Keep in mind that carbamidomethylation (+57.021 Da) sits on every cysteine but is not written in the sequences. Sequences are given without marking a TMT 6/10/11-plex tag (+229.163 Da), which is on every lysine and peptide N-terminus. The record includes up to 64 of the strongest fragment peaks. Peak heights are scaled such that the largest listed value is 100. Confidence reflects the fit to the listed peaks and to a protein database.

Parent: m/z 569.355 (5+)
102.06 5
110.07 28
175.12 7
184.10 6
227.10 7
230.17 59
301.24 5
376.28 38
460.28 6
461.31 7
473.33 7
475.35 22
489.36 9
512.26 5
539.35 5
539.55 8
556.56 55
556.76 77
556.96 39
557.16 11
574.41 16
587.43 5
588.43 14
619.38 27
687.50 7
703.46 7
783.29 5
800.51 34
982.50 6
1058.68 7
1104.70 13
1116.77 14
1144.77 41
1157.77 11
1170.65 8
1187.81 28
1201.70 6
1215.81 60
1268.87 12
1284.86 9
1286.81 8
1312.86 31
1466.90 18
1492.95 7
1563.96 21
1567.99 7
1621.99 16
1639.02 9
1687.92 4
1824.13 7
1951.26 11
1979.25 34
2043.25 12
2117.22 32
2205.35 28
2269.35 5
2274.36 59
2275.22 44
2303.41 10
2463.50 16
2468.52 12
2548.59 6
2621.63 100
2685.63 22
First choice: AKKEAPPM(ox)EKPEVVK
Confidence: very strong, 99%
Modified residues: oxidation on M8
Chemical formula: C115[13C]20H229N24[15N]5O33S
Share of listed intensity explained: 56%
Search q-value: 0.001
From protein: Small ribosomal subunit protein uS19 (RPS15, P62841)
Location: 63-77
Peak annotations: [(102.06, "imm. E"), (230.17, "tag ion"), (376.28, "y1"), (475.35, "y2"), (556.56, "parent-CH4SO^5"), (556.76, "parent-CH4SO^5 iso1"), (556.96, "parent-CH4SO^5 iso2"), (557.16, "parent-CH4SO^5 iso3"), (574.41, "y3"), (703.46, "y4"), (800.51, "y5"), (1116.77, "a4"), (1144.77, "b4"), (1157.77, "y6"), (1187.81, "a5"), (1215.81, "b5"), (1284.86, "a6"), (1286.81, "y7"), (1312.86, "b6"), (1466.90, "y9-CH4SO"), (1492.95, "b8-CH4SO"), (1563.96, "y10-CH4SO"), (1621.99, "b9-CH4SO"), (1979.25, "b10-CH4SO"), (2043.25, "b10"), (2205.35, "b12-CH4SO"), (2269.35, "b12")]

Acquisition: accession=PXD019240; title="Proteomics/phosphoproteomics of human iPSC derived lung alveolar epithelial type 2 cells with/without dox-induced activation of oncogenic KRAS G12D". Sampled organism(s): Homo sapiens. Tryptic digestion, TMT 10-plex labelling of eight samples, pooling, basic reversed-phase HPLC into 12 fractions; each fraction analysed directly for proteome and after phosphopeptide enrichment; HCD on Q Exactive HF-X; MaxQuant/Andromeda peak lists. Sample conditions: strain: iPSC line with NKX2-1 GFP and SFTPC tdTomato reporters; material: iPSC-derived alveolar epithelial type 2 cells; genotype: doxycycline-inducible KRAS G12D in AAVS1; extract: whole proteome; tmt mix: doxycycline vs vehicle. The proteins were cleaved with trypsin. Which instrument? Q Exactive HF-X. Multiply charged fragments may be listed at their singly charged m/z, since the data were charge-deconvoluted.